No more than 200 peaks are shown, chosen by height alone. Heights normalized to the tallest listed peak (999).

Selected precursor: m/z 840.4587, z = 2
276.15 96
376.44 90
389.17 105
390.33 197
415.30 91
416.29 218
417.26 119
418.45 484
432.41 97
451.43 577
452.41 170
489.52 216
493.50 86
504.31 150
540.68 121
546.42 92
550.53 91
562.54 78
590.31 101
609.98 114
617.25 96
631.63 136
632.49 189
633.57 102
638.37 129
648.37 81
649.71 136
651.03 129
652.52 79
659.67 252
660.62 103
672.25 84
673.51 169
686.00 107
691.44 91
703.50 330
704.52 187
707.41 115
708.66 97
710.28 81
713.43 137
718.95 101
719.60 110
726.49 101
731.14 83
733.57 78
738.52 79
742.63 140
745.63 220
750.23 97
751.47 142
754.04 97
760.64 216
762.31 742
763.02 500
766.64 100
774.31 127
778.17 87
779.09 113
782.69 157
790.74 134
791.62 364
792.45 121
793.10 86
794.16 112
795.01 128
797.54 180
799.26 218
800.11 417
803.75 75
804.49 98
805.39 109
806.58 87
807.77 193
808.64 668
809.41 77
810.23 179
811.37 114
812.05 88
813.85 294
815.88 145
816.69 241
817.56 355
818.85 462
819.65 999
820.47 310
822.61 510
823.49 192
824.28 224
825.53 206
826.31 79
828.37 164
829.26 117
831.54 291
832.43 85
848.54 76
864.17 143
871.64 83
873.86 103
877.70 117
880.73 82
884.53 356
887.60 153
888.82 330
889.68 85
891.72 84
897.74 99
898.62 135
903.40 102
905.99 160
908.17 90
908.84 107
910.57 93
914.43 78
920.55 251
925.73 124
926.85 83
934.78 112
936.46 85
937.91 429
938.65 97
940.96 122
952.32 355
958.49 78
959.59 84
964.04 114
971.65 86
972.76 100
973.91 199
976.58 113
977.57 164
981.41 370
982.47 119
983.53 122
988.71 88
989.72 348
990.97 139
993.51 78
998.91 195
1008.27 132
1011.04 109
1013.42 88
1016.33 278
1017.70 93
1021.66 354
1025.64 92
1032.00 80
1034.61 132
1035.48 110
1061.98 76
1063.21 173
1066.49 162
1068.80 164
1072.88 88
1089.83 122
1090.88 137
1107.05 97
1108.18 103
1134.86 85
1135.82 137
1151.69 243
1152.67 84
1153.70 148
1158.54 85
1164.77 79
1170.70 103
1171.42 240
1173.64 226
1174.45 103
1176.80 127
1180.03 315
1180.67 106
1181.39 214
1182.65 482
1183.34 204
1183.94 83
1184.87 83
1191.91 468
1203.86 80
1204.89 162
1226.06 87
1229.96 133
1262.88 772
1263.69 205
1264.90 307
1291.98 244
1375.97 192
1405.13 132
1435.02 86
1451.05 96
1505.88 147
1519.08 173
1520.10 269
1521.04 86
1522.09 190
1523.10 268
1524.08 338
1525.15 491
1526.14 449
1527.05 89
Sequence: [TMTpro]-LAGLTC[Carbamidomethyl]SGAEGLAR
Confidence: 0.99
Modifications: a TMTpro tag on the N-terminus and carbamidomethylation on C6
Formula: C64[13C]7H123N19[15N]2O23S
Precursor error: +1.9 ppm
Explained intensity: 15%
From protein: Mitochondrial coenzyme A diphosphatase NUDT8 (NUDT8, Q8WV74)
Taxon: Homo sapiens
Precursor neutral mass: 1678.903 Da
Stretches of unproven order: T5-S7, G8-A9, G11-L12
Marked peaks:
- 418.45: b1
- 489.52: b2
- 546.42: b3
- 631.63: a4
- 659.67: b4
- 660.62: b4 M+1
- 673.51: y7
- 742.63: b5-18 or y8-18
- 760.64: b5 or y8
- 831.54: precursor-18(2+)
- 920.55: y9 or b6
- 989.72: b7-18
- 1021.66: y10
- 1134.86: y11
- 1135.82: b9
- 1191.91: y12
- 1262.88: y13
- 1263.69: y13 M+1
- 1264.90: b10
- 1435.02: b12
- 1505.88: b13

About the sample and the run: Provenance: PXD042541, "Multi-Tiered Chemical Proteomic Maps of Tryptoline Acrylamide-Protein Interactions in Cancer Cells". organism=Homo sapiens. Sample conditions: strain: Ramos; material: cells. Cleaved with trypsin. Ion dissociation was performed by CID. The fragment scans are low resolution (about ±0.5 m/z).